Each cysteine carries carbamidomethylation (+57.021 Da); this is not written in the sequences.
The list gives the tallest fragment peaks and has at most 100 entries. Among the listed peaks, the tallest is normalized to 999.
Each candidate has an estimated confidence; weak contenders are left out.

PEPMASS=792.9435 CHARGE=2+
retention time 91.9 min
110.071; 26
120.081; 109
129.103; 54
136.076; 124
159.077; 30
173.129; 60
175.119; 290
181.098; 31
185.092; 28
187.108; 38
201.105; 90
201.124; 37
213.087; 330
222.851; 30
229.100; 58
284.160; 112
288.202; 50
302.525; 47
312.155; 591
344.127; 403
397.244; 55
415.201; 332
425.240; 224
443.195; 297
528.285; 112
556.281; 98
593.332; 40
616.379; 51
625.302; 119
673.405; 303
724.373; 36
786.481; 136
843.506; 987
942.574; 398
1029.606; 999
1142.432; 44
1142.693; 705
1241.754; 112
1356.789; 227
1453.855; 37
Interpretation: MPDVLSVGLGGGTIIR (0.99)
Modifications: none
Formula: C69H121N19O21S
Theoretical neutral mass: 1583.8705 Da
Explained intensity: 91%
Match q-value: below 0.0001
Marked peaks: 175.119 is y1 +R | 288.202 is y2 +I | 616.379 is y6 | 673.405 is y7 +G | 786.481 is y8 +L | 843.506 is y9 +G | 942.574 is y10 +V | 1029.606 is y11 +S | 1142.693 is y12 +L | 1241.754 is y13 +V | 1356.789 is y14 +D | 1453.855 is y15 +P | 229.100 is b2 +MP | 344.127 is b3 +D | 443.195 is b4 +V | 556.281 is b5 +L | 625.302 is b6-18 | 724.373 is b7-18 | 201.105 is a2 | 415.201 is a4 | 528.285 is a5 | 159.077 is internal GT | 173.129 is internal LS-28 | 185.092 is internal PD-28 | 187.108 is internal SV | 201.124 is internal LS | 213.087 is internal PD | 312.155 is internal PDV | 425.240 is internal PDVL

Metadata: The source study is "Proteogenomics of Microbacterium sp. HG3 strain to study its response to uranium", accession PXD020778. Derived from Microbacterium sp. Conditions of this sample: strain: HG3. Digestion enzyme: trypsin. The instrument was Q Exactive HF.